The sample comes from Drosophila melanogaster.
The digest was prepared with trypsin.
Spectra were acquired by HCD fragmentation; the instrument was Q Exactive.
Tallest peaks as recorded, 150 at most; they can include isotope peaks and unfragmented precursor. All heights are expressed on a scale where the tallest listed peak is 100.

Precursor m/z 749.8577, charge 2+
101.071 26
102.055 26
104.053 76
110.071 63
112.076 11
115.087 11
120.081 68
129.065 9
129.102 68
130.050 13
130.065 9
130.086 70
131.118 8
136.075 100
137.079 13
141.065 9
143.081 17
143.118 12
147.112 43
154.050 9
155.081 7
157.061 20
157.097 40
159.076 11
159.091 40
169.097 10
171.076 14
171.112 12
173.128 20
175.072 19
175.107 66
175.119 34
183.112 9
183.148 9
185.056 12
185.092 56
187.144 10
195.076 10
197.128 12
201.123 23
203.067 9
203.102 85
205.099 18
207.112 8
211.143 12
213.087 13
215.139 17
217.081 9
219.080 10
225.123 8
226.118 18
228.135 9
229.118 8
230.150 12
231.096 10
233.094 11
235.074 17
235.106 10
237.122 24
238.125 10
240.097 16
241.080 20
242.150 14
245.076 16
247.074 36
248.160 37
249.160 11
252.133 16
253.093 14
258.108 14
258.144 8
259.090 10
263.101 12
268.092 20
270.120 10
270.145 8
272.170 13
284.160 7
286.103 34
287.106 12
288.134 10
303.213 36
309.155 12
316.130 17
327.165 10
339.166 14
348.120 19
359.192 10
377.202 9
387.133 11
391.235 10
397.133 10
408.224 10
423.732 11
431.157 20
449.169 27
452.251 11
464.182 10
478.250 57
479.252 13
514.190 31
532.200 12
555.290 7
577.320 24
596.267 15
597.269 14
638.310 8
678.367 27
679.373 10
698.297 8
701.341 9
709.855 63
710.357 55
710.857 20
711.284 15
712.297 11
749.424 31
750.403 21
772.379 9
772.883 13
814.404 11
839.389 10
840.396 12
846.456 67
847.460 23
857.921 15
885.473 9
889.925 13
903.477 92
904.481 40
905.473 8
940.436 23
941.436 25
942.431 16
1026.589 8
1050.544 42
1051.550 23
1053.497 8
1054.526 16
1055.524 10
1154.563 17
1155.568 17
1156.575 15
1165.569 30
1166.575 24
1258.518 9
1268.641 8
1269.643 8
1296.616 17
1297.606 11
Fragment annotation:
E immonium 102.055
M immonium 104.053
F immonium 120.081
y1-H2O 129.102
y1-NH3 130.086
y1 147.112
a2 175.107
b2-H2O 185.092
b2 203.102
internal-GPA 226.118
y2-H2O 230.150
y2 248.160
internal-PAT-H2O 252.133
internal-PAT 270.145
b3-H2O 316.130
internal-GPAT 327.165
internal-TMD 348.120
y3-H2O 359.192
y3 377.202
y8++ 423.732
b4-H2O 431.157
b4 449.169
y4 478.250
y4 13C 479.252
y5 577.320
y6 678.367
y6 13C 679.373
y8 846.456
y8 13C 847.460
y9-H2O 885.473
y9 903.477
y9 13C 904.481
y10 1050.544
y10 13C 1051.550
y11 1165.569
y11 13C 1166.575
y12 1296.616
Peptide call: TTMDFGPATVTETK
Probability: 0.99
Other possibilities: none found
Modified residues: none | Formula: C64H103N15O24S | Calculated monoisotopic mass: 1497.7021 Da | Backbone bonds with an ion: 11 of 13 | Protein: Without children, isoform B (woc, A8JRE3) | Location: 1103-1116 | Neutral mass: 1497.701 Da